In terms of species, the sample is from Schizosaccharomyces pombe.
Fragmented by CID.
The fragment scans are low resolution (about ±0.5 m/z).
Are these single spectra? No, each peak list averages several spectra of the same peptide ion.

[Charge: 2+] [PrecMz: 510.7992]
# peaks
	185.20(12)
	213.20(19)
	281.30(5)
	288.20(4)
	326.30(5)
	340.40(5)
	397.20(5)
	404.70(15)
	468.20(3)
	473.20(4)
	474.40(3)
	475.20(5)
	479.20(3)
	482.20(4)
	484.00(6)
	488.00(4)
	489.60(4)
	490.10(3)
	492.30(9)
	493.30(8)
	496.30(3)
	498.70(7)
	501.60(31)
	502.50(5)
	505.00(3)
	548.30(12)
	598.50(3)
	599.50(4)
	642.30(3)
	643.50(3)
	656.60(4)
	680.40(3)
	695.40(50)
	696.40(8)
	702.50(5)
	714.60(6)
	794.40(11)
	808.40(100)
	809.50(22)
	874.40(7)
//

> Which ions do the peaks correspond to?
548.30 is y4+, 695.40 is y5+ +F, 808.40 is y6+ +I, 404.70 is y6++, 213.20 is b2+ +VL, 326.30 is b3+ +I, 473.20 is b4+ +F, 874.40 is b7+ +C(+57.02)QL, 185.20 is a2+, 501.60 is parent-H2O++, 696.40 is y5+ isotope, 809.50 is y6+ isotope

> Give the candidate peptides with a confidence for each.
VLIFC(+57.02)QLK
How sure: 98%